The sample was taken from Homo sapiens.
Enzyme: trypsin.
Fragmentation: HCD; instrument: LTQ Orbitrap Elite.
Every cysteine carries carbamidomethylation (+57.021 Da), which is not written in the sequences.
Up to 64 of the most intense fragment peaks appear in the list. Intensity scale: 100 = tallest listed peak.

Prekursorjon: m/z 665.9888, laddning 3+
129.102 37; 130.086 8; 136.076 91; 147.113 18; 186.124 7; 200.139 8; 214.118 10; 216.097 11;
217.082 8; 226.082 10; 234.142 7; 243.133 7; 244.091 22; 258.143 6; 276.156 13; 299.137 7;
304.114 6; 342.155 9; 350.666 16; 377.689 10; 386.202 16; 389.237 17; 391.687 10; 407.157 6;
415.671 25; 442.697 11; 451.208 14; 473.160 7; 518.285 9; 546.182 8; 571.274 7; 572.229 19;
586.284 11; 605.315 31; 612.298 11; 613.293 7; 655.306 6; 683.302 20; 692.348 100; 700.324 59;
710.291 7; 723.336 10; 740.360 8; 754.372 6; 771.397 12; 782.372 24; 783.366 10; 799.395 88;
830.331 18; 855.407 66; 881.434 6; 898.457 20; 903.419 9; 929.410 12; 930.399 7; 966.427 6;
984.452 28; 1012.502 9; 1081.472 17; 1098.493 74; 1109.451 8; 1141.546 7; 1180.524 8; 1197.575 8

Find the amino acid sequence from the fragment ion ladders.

In neutral form, the 3+ precursor at m/z 665.9888 has a mass of 1994.945 Da.

y series, read from the C-terminus, starting from water plus a proton (19.018):
y1 147.113: +128.095 = K
y2 276.156: +129.043 = E
y3 389.237: +113.081 = L/I
y4 518.285: +129.048 = E
y5 605.315: +87.030 = S
y6 692.348: +87.033 = S
y7 855.407: +163.059 = Y
y8 984.452: +129.045 = E
y9 1098.493: +114.041 = N
y10 1197.575: +99.082 = V
Step from the last y ion to MH+: 798.38 = an unassigned stretch

b ions: N-terminus first, starting mass one proton (1.007):
b? 586.284: +585.277 = an unassigned stretch
b? 700.324: +114.040 = N
b? 799.395: +99.071 = V
b? 898.457: +99.062 = V
b? 1012.502: +114.045 = N
b? 1141.546: +129.044 = E

These steps get as far as <gap 585.277>NVVNEYSSELEK, leaving the gaps open. Mass does not tell L from I, so L stands for either.

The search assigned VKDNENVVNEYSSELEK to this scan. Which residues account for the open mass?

585.277 Da is VKDNE, whose residues add up to 585.276.
Total: 1994.943 Da calculated, 1994.945 Da from the precursor.

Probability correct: 99%
Labelled peaks: 147.113 y1+, 276.156 y2+, 389.237 y3+, 518.285 y4+, 605.315 y5+, 692.348 y6+, 855.407 y7+, 984.452 y8+, 1098.493 y9+, 1197.575 y10+, 586.284 b5+, 700.324 b6+, 350.666 b6++, 799.395 b7+, 898.457 b8+, 1012.502 b9+, 1141.546 b10+, 571.274 b10++, 129.102 y1-H2O+, 130.086 y1-NH3+, 258.143 y2-H2O+, 966.427 y8-H2O+, 1081.472 y9-NH3+, 1180.524 y10-NH3+, 683.302 b6-NH3+, 342.155 b6-NH3++, 782.372 b7-NH3+, 391.687 b7-NH3++, 881.434 b8-NH3+, 771.397 a7+, 186.124 internal NV-CO, 214.118 internal NV, 216.097 internal NE-CO, 217.082 internal SE, 226.082 internal NE-H2O, 243.133 internal EL, 244.091 internal NE, 304.114 internal SSE, 407.157 internal NEY, 473.160 internal DNEN, 136.076 immonium Y